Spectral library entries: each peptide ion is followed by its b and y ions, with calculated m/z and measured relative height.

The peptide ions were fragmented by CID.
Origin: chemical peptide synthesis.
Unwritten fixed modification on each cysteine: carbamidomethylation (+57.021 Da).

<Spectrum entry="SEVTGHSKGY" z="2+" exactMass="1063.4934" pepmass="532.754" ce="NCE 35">
<mz_values>182.081 217.082 239.103 296.148 306.143 316.150 324.659 349.659 367.198 375.182 413.706 417.198 424.717 442.217 454.230 474.219 489.238 591.289 611.278 648.310 698.310 749.358 826.405 848.426 883.427 977.469</mz_values>
<intensity_values>0.08 0.58 0.17 0.04 0.01 0.18 0.04 0.01 0.10 0.14 0.08 0.13 1.00 0.21 0.27 0.03 0.06 0.19 0.21 0.45 0.09 0.79 0.30 0.38 0.05 0.01</intensity_values>
<label>"y1+" "b2+" "y2+" "y5++" "b6++" "b3+" "y6++" "b7++" "y3+" "y7++" "b8++" "b4+" "y8++" "b9++" "y4+" "b5+" "y9++" "y5+" "b6+" "y6+" "b7+" "y7+" "b8+" "y8+" "b9+" "y9+"</label>
</Spectrum>

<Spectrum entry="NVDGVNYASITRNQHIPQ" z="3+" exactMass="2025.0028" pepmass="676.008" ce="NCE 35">
<mz_values>214.119 244.129 329.146 357.213 368.690 386.167 485.235 494.272 553.807 597.323 599.278 622.331 632.841 645.826 714.373 736.374 762.342 766.876 771.395 820.929 833.379 835.406 849.440 891.948 892.475 906.953 920.411 940.474 956.487 993.522 1033.495 1106.607 1134.543 1193.639 1290.644 1532.745</mz_values>
<intensity_values>0.02 0.02 0.01 0.01 0.01 0.01 0.01 0.01 0.01 0.01 0.01 0.01 0.02 0.01 0.01 0.01 0.01 0.01 0.08 0.02 0.01 0.01 0.12 0.06 0.06 1.00 0.01 0.01 0.01 0.01 0.01 0.01 0.01 0.01 0.01 0.01</intensity_values>
<label>"b2+" "y2+" "b3+" "y3+" "y6++" "b4+" "b5+" "y4+" "y9++" "y10++" "b6+" "y5+" "y11++" "b12++" "y12++" "y6+" "b7+" "b14++" "y13++" "y14++" "b8+" "b15++" "y15++" "b16++" "y7+" "y16++" "b9+" "b17++" "y17++" "y8+" "b10+" "y9+" "b11+" "y10+" "b12+" "b14+"</label>
</Spectrum>

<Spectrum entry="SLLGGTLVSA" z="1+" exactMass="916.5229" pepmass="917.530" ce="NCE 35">
<mz_values>276.155 314.207 371.229 428.250 490.287 529.298 547.309 604.330 642.382 717.414 741.451 828.483 830.498</mz_values>
<intensity_values>0.01 0.01 0.02 0.07 0.01 0.06 0.01 0.07 0.26 0.14 1.00 0.39 0.01</intensity_values>
<label>"y3+" "b3+" "b4+" "b5+" "y5+" "b6+" "y6+" "y7+" "b7+" "y8+" "b8+" "b9+" "y9+"</label>
</Spectrum>

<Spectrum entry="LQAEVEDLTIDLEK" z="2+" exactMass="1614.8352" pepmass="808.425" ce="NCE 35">
<mz_values>242.150 276.155 313.187 389.239 416.245 442.230 504.266 538.280 541.298 587.814 617.350 652.335 670.341 687.854 718.398 831.482 898.452 946.509 999.499 1075.552 1112.583 1174.620 1227.610 1303.663 1340.694 1374.700 1469.737</mz_values>
<intensity_values>0.07 0.05 0.09 0.10 0.02 0.07 0.46 0.04 0.11 0.08 0.33 0.09 0.11 0.18 0.67 0.17 0.17 0.47 0.09 1.00 0.15 0.71 0.10 0.35 0.05 0.74 0.14</intensity_values>
<label>"b2+" "y2+" "b3+" "y3+" "y7++" "b4+" "y4+" "y9++" "b5+" "y10++" "y5+" "y11++" "b6+" "y12++" "y6+" "y7+" "b8+" "y8+" "b9+" "y9+" "b10+" "y10+" "b11+" "y11+" "b12+" "y12+" "b13+"</label>
</Spectrum>

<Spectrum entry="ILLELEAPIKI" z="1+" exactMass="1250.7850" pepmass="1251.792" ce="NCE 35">
<mz_values>373.281 469.302 470.334 541.371 582.386 670.413 711.429 782.466 783.497 879.519 912.540 992.603 1025.624 1120.698 1138.708</mz_values>
<intensity_values>0.02 0.23 1.00 1.00 0.11 0.25 0.26 0.67 0.54 0.37 0.18 0.24 0.22 0.29 0.83</intensity_values>
<label>"y3+" "b4+" "y4+" "y5+" "b5+" "y6+" "b6+" "b7+" "y7+" "b8+" "y8+" "b9+" "y9+" "b10+" "y10+"</label>
</Spectrum>

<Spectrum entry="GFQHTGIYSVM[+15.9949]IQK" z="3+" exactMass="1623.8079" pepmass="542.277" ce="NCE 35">
<mz_values>205.097 268.149 275.171 286.135 314.646 317.683 333.156 361.199 371.188 388.255 442.731 452.719 470.215 496.235 499.273 527.784 535.291 545.769 571.262 578.308 619.287 628.284 634.359 646.837 675.829 721.391 741.368 784.401 884.455 904.431 991.463 997.539 1054.560 1090.532 1155.608 1237.567 1292.667 1350.651</mz_values>
<intensity_values>0.03 0.01 0.05 0.01 0.01 0.05 0.01 0.18 0.22 0.10 0.93 0.37 0.04 0.31 0.03 0.03 0.26 0.01 0.02 0.01 0.17 0.06 0.27 0.04 0.23 0.60 1.00 0.01 0.26 0.12 0.03 0.01 0.01 0.01 0.01 0.01 0.01 0.01</intensity_values>
<label>"b2+" "y4++" "y2+" "b5++" "b6++" "y5++" "b3+" "y6++" "b7++" "y3+" "y7++" "b8++" "b4+" "b9++" "y8++" "y9++" "y4+" "b10++" "b5+" "y10++" "b11++" "b6+" "y5+" "y11++" "b12++" "y6+" "b7+" "y13++" "y7+" "b8+" "b9+" "y8+" "y9+" "b10+" "y10+" "b11+" "y11+" "b12+"</label>
</Spectrum>

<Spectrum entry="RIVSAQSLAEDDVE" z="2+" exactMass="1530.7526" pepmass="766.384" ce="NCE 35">
<mz_values>247.129 270.192 362.156 369.261 371.714 428.256 456.293 463.775 477.183 527.330 528.296 585.809 606.225 643.323 655.389 677.262 692.857 742.421 790.346 855.505 877.379 926.542 1005.437 1055.584 1076.474 1163.506 1170.611 1262.575 1285.638 1375.659 1384.707</mz_values>
<intensity_values>0.04 0.02 0.02 0.13 0.01 0.01 0.04 0.03 0.05 0.09 0.11 0.04 0.15 0.63 0.32 0.32 1.00 0.12 0.06 0.79 0.15 0.49 0.06 0.30 0.03 0.10 0.10 0.02 0.23 0.01 0.04</intensity_values>
<label>"y2+" "b2+" "y3+" "b3+" "b7++" "b8++" "b4+" "b9++" "y4+" "b5+" "b10++" "b11++" "y5+" "b12++" "b6+" "y6+" "b13++" "b7+" "y7+" "b8+" "y8+" "b9+" "y9+" "b10+" "y10+" "y11+" "b11+" "y12+" "b12+" "y13+" "b13+"</label>
</Spectrum>

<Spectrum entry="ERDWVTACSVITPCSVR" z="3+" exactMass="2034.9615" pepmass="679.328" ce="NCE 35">
<mz_values>201.093 261.129 274.187 286.151 294.132 309.655 360.179 361.219 394.190 401.178 416.721 429.709 466.255 509.724 509.771 521.250 553.240 587.257 589.786 602.774 618.303 625.305 659.316 686.326 709.840 719.350 725.363 758.367 787.373 818.403 832.435 838.382 858.410 931.432 931.503 953.967 1018.441 1018.535 1105.473 1178.566 1204.542 1249.603 1317.626 1350.650 1418.673 1449.719 1515.726</mz_values>
<intensity_values>0.02 0.04 0.02 0.03 0.01 0.07 0.07 0.06 0.02 0.04 0.05 0.04 0.06 0.08 0.08 0.11 0.11 0.11 0.18 0.62 0.55 0.13 0.80 0.07 0.27 0.59 0.05 0.08 0.15 0.32 1.00 0.09 0.08 0.16 0.16 0.08 0.05 0.05 0.03 0.01 0.09 0.01 0.01 0.01 0.02 0.01 0.01</intensity_values>
<label>"b3++" "y4++" "y2+" "b2+" "b4++" "y5++" "y6++" "y3+" "b6++" "b3+" "y7++" "b7++" "y8++" "b8++" "y9++" "y4+" "b9++" "b4+" "y10++" "b10++" "y5+" "y11++" "b11++" "b5+" "b12++" "y6+" "y13++" "b13++" "b6+" "y14++" "y7+" "b14++" "b7+" "b16++" "y8+" "y16++" "b8+" "y9+" "b9+" "y10+" "b10+" "y11+" "b11+" "y12+" "b12+" "y13+" "b13+"</label>
</Spectrum>

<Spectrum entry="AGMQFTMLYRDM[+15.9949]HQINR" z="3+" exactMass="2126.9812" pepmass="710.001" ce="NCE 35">
<mz_values>260.106 265.656 289.162 334.185 388.165 402.246 407.703 465.217 530.305 535.233 543.267 600.289 624.799 636.281 667.363 681.341 731.320 746.861 767.321 797.385 799.849 814.399 863.879 870.919 880.406 920.421 929.426 934.948 977.442 1028.979 1043.469 1085.527 1199.570 1314.597 1461.632</mz_values>
<intensity_values>0.07 0.01 0.01 0.01 0.04 0.03 0.10 0.01 0.04 0.06 0.13 0.02 0.23 0.03 0.38 0.24 0.01 0.26 0.03 0.72 0.02 0.02 0.05 1.00 0.02 0.01 0.03 0.48 0.04 0.04 0.01 0.01 0.01 0.03 0.01</intensity_values>
<label>"b3+" "y4++" "y2+" "y5++" "b4+" "y3+" "y6++" "y7++" "y4+" "b5+" "y8++" "b10++" "y9++" "b6+" "y5+" "y10++" "b12++" "y11++" "b7+" "y12++" "b13++" "y6+" "b14++" "y13++" "b8+" "b15++" "y7+" "y14++" "b16++" "y16++" "b9+" "y8+" "b10+" "b11+" "b12+"</label>
</Spectrum>

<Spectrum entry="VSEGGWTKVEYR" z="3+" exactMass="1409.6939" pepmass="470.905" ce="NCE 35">
<mz_values>175.119 187.108 234.116 283.650 316.150 338.182 347.698 373.172 398.222 423.211 430.193 467.225 491.261 519.772 537.267 548.283 566.293 612.804 616.273 618.798 656.320 694.388 717.320 795.436 845.415 944.484 1038.537 1095.558</mz_values>
<intensity_values>0.01 0.14 0.01 0.01 0.01 0.09 0.01 0.01 0.01 0.01 0.01 0.01 0.02 0.06 0.02 0.45 0.04 1.00 0.01 0.01 0.80 0.01 0.01 0.01 0.01 0.01 0.01 0.01</intensity_values>
<label>"y1+" "b2+" "y3++" "y4++" "b3+" "y2+" "y5++" "b4+" "y6++" "b8++" "b5+" "y3+" "y7++" "y8++" "b10++" "y9++" "y4+" "y10++" "b6+" "b11++" "y11++" "y5+" "b7+" "y6+" "b8+" "b9+" "y8+" "y9+"</label>
</Spectrum>

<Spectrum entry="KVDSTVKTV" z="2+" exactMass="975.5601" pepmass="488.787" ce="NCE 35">
<mz_values>219.134 223.652 228.171 266.142 274.176 315.676 343.198 347.229 375.206 379.724 424.740 430.230 430.248 446.297 531.277 547.345 630.346 634.377 749.404 758.441 848.472 859.488</mz_values>
<intensity_values>0.36 0.01 0.09 0.01 0.01 0.02 0.26 0.12 0.02 0.03 0.02 0.59 0.59 0.06 0.04 0.04 0.35 0.28 0.39 1.00 0.27 0.02</intensity_values>
<label>"y2+" "y4++" "b2+" "b5++" "y5++" "b6++" "b3+" "y3+" "y7++" "b7++" "y8++" "b4+" "b8++" "y4+" "b5+" "y5+" "b6+" "y6+" "y7+" "b7+" "y8+" "b8+"</label>
</Spectrum>

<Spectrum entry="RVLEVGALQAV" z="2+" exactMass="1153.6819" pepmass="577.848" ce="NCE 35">
<mz_values>189.123 256.177 299.190 317.182 363.219 369.261 419.761 430.266 483.790 498.303 501.303 519.309 558.325 597.372 654.393 657.393 725.430 786.436 838.515 899.520 966.573 1037.610</mz_values>
<intensity_values>0.05 0.01 0.04 0.05 0.02 0.03 0.10 0.06 0.19 0.07 0.01 1.00 0.07 0.11 0.01 0.06 0.18 0.03 0.14 0.01 0.17 0.02</intensity_values>
<label>"y2+" "b2+" "b5++" "y3+" "b7++" "b3+" "b8++" "y4+" "b9++" "b4+" "y5+" "b10++" "y6+" "b5+" "b6+" "y7+" "b7+" "y8+" "b8+" "y9+" "b9+" "b10+"</label>
</Spectrum>